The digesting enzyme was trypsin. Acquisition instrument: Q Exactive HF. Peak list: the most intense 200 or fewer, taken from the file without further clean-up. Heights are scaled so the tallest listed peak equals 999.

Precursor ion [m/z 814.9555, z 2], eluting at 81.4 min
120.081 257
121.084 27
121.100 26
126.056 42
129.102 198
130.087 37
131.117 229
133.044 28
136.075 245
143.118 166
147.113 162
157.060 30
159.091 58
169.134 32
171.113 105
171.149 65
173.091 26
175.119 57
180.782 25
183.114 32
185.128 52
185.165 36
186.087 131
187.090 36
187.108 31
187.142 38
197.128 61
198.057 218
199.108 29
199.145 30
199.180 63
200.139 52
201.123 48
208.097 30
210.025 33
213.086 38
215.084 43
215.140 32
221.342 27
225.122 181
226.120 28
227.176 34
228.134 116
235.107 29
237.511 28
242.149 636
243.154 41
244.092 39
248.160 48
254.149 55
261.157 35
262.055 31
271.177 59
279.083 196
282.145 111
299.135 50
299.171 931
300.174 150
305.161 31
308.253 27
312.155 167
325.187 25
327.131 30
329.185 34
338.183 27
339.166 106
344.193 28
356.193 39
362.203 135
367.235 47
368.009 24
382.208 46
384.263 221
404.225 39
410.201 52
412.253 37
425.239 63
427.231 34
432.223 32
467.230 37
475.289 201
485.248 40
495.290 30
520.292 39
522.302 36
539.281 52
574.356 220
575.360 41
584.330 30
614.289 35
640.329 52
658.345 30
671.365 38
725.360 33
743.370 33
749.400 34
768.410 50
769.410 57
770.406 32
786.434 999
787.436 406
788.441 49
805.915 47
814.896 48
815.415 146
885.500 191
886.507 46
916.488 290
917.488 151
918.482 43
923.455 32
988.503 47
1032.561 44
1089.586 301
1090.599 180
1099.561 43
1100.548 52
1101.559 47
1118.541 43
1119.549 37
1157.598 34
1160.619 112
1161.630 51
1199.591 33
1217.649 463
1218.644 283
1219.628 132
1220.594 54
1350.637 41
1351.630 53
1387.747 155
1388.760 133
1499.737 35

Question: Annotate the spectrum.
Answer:
120.081,immonium F
121.084,immonium F M+1
129.102,y1-H2O+
130.087,y1-NH3+
143.118,GI-CO internal
147.113,y1+
169.134,VP-CO internal
171.113,GI internal
186.087,QG internal
187.090,QG internal M+1
197.128,VP internal
200.139,LN-CO internal
213.086,PD internal
225.122,b2-NH3+
228.134,LN internal
242.149,b2+
243.154,b2+ M+1
248.160,y2+
271.177,a3+
282.145,b3-NH3+
299.171,b3+
300.174,b3+ M+1
312.155,VPD internal
344.193,y3-H2O+
356.193,QGIG internal
362.203,y3+
412.253,b4+
425.239,PDVL internal
475.289,y4+
522.302,b6-H2O+
539.281,PDVLN internal
574.356,y5+
575.360,y5+ M+1
640.329,PDVLNT internal
671.365,y6-H2O+
749.400,y15-H2O++
768.410,y7-H2O+
769.410,y7-NH3+
786.434,y7+
787.436,y7+ M+1
788.441,y7+ M+2
885.500,y8+
886.507,y8+ M+1
1032.561,y9+
1089.586,y10+
1090.599,y10+ M+1
1160.619,y11+
1161.630,y11+ M+1
1217.649,y12+
1218.644,y12+ M+1
1387.747,y14+
1388.760,y14+ M+1

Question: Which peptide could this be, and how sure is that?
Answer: IQGIGAGFVPDVLNTK
Match confidence: confident